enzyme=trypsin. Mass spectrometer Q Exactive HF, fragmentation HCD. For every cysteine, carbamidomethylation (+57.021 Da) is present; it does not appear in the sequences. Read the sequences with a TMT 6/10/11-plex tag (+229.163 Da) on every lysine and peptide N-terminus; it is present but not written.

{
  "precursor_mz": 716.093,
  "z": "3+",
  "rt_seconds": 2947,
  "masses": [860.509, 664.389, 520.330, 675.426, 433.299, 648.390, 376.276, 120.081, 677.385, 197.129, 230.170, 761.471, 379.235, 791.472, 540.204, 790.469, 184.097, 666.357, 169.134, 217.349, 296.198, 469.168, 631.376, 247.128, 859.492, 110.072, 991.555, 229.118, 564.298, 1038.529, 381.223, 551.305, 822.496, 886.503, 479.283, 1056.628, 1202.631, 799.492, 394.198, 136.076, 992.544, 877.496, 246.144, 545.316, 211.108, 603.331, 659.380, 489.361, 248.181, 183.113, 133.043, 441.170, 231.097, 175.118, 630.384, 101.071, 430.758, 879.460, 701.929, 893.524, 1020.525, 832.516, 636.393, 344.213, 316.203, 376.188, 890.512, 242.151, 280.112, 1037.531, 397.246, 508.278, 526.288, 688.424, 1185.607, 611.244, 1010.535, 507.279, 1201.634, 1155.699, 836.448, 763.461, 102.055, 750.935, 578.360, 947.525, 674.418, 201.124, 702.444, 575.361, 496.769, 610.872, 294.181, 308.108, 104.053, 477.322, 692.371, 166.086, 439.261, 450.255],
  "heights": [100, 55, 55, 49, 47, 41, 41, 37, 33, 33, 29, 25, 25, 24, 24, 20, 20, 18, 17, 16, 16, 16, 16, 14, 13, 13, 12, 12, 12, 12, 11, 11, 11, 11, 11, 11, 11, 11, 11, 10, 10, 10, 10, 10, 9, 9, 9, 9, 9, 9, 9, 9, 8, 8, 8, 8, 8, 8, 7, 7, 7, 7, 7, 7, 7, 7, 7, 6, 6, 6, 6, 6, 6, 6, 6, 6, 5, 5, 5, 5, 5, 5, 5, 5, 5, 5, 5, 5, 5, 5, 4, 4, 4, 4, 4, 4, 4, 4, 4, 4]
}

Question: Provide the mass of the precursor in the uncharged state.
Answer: 2145.257 Da, from (m/z − 1.00728) × 3.

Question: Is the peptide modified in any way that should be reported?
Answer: No, nothing to report.

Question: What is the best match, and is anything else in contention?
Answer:
  GTYIPVPVVTELQSGK (99%)

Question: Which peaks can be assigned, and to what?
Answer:
101.071 → Imm-Q
102.055 → Imm-E
136.076 → Imm-Y
230.170 → whole tag
294.181 → int PVP
296.198 → int VPV
376.276 → y1
397.246 → int PVVT
433.299 → y2
520.330 → y3
526.288 → int PVVTE
551.305 → b3
630.384 → y4-H2O
636.393 → a4
648.390 → y4
664.389 → b4
761.471 → y5
832.516 → a6
860.509 → b6
890.512 → y6
991.555 → y7
1056.628 → b8
1155.699 → b9

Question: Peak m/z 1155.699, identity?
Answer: The signal at m/z 1155.699 corresponds to b9, namely the first 9 residues (GTYIPVPVV), charge 1+.